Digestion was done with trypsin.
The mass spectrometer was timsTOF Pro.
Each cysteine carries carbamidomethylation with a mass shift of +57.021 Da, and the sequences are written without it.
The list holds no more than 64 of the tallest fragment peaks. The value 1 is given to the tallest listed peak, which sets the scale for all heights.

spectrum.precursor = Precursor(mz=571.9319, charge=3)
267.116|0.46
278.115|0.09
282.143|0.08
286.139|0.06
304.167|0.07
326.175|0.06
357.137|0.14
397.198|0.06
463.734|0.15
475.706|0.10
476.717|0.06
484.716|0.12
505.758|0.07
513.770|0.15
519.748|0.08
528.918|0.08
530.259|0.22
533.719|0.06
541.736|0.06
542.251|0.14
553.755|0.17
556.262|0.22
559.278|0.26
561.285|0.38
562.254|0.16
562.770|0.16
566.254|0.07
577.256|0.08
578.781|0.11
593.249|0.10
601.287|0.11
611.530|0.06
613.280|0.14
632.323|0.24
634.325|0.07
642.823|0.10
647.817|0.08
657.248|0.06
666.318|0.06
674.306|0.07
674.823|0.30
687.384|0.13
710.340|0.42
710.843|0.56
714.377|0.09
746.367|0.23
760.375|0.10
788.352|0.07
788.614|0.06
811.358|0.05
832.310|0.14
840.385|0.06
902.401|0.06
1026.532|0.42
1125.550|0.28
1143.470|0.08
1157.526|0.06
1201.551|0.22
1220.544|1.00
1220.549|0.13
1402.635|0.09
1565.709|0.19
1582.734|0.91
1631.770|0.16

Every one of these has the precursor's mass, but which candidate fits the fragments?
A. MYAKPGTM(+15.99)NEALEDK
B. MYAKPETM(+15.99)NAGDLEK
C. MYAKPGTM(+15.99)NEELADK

B, sequence MYAKPETM(+15.99)NAGDLEK. Totals of matched b and y ions: 5 for A, 11 for B and 5 for C.

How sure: firm, 99%
Peak identities: 267.12 = a2 | 286.14 = internal GDL | 475.71 = b8-18(2+) | 484.72 = b8(2+) | 541.74 = b9(2+) | 561.29 = y5 | 562.25 = y10(2+) | 566.25 = precursor-17(3+) | 577.26 = b10(2+) | 632.32 = y6 | 642.82 = y12-64(2+) | 666.32 = y12-17(2+) | 674.82 = y12(2+) | 710.34 = y13(2+) | 710.84 = y13(2+) isotope | 746.37 = y7 | 1220.54 = y11 | 1402.64 = y13-17 | 1565.71 = y14-17 | 1582.73 = y14